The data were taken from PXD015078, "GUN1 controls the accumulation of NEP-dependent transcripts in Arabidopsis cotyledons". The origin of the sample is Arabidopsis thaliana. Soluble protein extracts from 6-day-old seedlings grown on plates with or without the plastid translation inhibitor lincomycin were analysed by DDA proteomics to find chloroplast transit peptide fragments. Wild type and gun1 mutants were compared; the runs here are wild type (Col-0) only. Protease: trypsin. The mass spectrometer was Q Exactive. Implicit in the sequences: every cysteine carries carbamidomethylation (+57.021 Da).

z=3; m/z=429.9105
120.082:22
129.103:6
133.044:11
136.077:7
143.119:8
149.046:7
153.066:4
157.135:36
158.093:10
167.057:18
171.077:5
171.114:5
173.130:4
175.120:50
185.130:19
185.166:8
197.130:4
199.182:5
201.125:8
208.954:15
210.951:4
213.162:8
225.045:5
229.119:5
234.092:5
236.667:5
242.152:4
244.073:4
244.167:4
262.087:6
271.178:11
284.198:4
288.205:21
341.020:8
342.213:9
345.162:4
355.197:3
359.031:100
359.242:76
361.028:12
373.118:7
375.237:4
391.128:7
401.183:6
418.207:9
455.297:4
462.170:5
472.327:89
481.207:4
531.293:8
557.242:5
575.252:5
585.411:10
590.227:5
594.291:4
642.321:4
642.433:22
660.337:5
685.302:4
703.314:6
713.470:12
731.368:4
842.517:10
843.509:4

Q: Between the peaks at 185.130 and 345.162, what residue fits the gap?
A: The interval measures 160.032 and matches cysteine (C) with carbamidomethylation, residue mass 160.031.

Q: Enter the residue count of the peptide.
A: The peptide has 12 residues.

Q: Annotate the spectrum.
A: 175.120 is y1, 288.205 is y2, 359.242 is y3, 472.327 is y4, 236.667 is y4++, 585.411 is y5, 642.433 is y6, 713.470 is y7, 842.517 is y8, 185.130 is b2, 345.162 is b3, 575.252 is b5, 703.314 is b7, 158.093 is y1-NH3, 271.178 is y2-NH3, 342.213 is y3-NH3, 455.297 is y4-NH3, 557.242 is b5-H2O, 685.302 is b7-H2O, 157.135 is a2, 143.119 is int. GL-CO, 171.114 is int. GL, 234.092 is int. CT-CO, 242.152 is int. AGL, 262.087 is int. CT, 284.198 is int. GLL, 373.118 is int. CTE-H2O, 391.128 is int. CTE, 462.170 is int. CTEA, 133.044 is Imm-C(cam)

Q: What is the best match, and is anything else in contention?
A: AICTEAGLLALR
Confidence: confident, 99%

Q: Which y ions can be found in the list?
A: y1, y2, y3, y4, y5, y6, y7 and y8.

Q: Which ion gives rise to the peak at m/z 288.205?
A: The m/z 288.205 peak is y2, meaning the last 2 residues (LR), charge 1+.

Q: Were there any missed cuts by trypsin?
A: No missed cleavages.

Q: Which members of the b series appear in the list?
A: b2, b3, b5 and b7.